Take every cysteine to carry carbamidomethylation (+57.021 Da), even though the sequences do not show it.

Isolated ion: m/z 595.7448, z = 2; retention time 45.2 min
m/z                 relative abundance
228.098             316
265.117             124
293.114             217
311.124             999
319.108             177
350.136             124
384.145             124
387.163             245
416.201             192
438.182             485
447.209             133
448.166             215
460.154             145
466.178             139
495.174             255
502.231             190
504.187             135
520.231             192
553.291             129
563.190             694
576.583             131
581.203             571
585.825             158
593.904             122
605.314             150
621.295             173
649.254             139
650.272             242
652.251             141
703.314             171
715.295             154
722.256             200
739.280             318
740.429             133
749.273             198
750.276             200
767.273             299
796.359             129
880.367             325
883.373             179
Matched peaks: y2 +YE at 311.124 | b3 +SCA at 319.108 | b4 +F at 466.178 | b5 +D at 581.203 | b7 +WI at 880.367 | y2-18 at 293.114 | b4-18 at 448.166 | b5-18 at 563.190 | b6-18 at 749.273 | a4 at 438.182
Top candidate: SCAFDWIYE
Chance of being right: 0.99
Other contenders: -
PTMs: only the fixed ones | Theoretical neutral mass: 1189.4750 Da | Precursor error: +0.0 ppm | Matched intensity: 43% | Protein's organism: Ovis aries | Measured neutral mass: 1189.475 Da

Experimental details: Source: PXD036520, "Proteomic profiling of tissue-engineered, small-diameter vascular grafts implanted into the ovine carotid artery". The sample was taken from Ovis aries. Cleavage enzyme: trypsin. For these measurements the instrument was timsTOF Pro.